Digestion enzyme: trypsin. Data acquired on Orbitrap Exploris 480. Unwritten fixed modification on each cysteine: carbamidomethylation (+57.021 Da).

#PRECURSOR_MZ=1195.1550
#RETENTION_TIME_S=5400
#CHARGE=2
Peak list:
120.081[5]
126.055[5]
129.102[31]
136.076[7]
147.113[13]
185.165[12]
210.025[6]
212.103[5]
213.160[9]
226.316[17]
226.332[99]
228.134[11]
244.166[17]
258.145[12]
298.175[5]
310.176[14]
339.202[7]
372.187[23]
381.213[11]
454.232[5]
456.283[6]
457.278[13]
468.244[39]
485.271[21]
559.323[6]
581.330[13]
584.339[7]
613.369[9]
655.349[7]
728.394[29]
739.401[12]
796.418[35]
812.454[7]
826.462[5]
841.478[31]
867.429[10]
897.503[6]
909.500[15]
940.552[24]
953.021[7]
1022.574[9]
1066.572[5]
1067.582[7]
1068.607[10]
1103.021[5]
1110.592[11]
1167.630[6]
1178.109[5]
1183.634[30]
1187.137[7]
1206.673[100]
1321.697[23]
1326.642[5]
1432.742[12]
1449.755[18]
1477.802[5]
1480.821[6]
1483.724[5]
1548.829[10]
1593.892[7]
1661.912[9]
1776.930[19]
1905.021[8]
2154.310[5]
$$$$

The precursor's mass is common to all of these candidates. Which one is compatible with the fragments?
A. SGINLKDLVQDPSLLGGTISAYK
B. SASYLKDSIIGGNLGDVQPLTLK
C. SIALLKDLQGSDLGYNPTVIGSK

Pick A, SGINLKDLVQDPSLLGGTISAYK. Matched b and y ions stand at 29 for A, 2 for B and 1 for C.

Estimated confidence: high
Annotation: 1206.673 is y12 | 468.244 is y4 | 796.418 is y8 | 129.102 is y1-18 | 841.478 is b8 | 1183.634 is b11 | 728.394 is b7 | 940.552 is b9 | 1321.697 is y13 | 372.187 is b4 | 485.271 is b5 | 1776.930 is y17 | 1449.755 is y14 | 909.500 is y9 | 310.176 is y2 | 147.113 is y1 | 457.278 is a5 | 581.330 is y5 | 1432.742 is y14-17 | 258.145 is b3 | 185.165 is internal-LV-28 | 739.401 is y7 | 228.134 is internal-IN | 381.213 is y3 | 1068.607 is b10 | 1548.829 is y15 | 213.160 is internal-LV | 1661.912 is y16 | 1022.574 is y10 | 613.369 is b6 | 1905.021 is y18 | 953.021 is y18^2 | 1593.892 is b15 | 136.076 is imm(Y) | 456.283 is internal-KDLV | 1480.821 is b14 | 298.175 is internal-PSL | 1066.572 is y20^2